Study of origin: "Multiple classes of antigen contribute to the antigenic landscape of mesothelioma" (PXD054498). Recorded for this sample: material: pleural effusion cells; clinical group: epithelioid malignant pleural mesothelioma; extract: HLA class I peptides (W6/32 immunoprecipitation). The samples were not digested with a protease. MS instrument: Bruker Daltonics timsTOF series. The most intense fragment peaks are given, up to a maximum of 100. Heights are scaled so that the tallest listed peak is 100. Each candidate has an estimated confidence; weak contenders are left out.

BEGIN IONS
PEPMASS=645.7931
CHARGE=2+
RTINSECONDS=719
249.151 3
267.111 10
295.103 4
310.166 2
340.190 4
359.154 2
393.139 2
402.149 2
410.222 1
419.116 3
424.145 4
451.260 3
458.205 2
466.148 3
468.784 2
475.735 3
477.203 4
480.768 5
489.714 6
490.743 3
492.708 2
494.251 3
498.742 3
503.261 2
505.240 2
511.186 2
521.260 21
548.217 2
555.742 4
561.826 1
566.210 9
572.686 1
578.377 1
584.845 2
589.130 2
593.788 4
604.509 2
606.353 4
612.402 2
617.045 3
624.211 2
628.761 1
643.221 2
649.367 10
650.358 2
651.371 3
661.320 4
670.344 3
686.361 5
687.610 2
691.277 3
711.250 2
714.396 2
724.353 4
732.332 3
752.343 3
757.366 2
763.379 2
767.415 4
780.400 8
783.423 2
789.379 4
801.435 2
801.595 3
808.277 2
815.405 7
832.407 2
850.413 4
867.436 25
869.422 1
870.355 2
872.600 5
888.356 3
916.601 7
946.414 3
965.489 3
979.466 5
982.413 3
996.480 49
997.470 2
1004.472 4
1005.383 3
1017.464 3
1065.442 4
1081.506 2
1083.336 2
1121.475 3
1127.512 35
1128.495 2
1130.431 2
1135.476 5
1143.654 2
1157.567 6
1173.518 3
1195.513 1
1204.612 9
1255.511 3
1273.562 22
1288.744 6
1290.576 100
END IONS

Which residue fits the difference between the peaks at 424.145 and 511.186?
Taking the difference yields 87.041, in agreement with serine (S), residue mass 87.032.

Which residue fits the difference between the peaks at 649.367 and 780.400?
Between the peaks lies a gap of 131.033, matching methionine (M), for which the residue mass is 131.040.

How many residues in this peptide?
10 residues long.

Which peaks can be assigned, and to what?
1290.576 [p+], 996.480 [y8+], 1127.512 [y9+], 867.436 [y7+], 521.260 [y4+], 649.367 [y5+], 267.111 [a2+], 780.400 [y6+], 979.466 [y8-NH3+], 295.103 [b2+], 850.413 [y7-NH3+], 340.190 [int KPN], 555.742 [y9-NH3++], 424.145 [b3+], 498.742 [y8++], 503.261 [y4-H2O+], 763.379 [y6-NH3+], 624.211 [b5-H2O+], 511.186 [b4+], 997.470 [y8+ isotope], 310.166 [y2+]

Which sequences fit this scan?
* YMESMKPNKY [99%]